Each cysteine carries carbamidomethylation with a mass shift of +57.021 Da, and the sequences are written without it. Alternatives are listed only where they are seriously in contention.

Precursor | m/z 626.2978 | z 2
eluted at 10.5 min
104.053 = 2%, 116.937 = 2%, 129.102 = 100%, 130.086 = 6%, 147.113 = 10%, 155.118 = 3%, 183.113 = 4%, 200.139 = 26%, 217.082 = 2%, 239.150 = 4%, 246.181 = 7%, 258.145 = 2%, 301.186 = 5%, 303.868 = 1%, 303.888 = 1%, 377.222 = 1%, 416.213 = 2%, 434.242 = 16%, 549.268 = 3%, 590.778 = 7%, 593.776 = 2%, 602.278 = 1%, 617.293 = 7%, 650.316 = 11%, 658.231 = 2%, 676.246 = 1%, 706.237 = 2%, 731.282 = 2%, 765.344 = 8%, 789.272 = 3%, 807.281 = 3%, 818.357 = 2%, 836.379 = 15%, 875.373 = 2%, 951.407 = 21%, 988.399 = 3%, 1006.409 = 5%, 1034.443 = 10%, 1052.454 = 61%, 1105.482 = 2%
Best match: AKTN(+0.98)ADTDGMVK
Confidence in the match: 99%
Next best: n/a
Formula: C50H86N14O21S; Precursor mass error: -0.2 ppm; Bond coverage: 11 of 11; Organism: Homo sapiens; Precursor neutral mass: 1250.581 Da; Order not fixed by the main ion series: none
Peak annotations: 129.10 [y1-H2O] | 1052.45 [y10] | 200.14 [b2] | 951.41 [y9] | 434.24 [y4] | 836.38 [y8] | 650.32 [y6] | 1034.44 [y10-H2O] | 147.11 [y1] | 765.34 [y7] | 246.18 [y2] | 617.29 [precursor-H2O++] | 590.78 [y11++] | 130.09 [y1-NH3] | 301.19 [b3] | 1006.41 [b10] | 183.11 [b2-NH3] | 549.27 [y5] | 988.40 [b10-H2O] | 104.05 [M immonium] | 875.37 [b9] | 416.21 [b4] | 217.08 [int(TN(+0.98))] | 818.36 [b8] | 1105.48 [b11] | 377.22 [y3] | 602.28 [b6]

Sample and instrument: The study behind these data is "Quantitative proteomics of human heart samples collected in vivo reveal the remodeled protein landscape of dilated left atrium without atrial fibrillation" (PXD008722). The sample was prepared from Homo sapiens. Experimental condition: material: right atrium biopsy; clinical group: mitral valve regurgitation; fraction: 5. Digestion: trypsin. MS instrument: Q Exactive | fragmentation: HCD.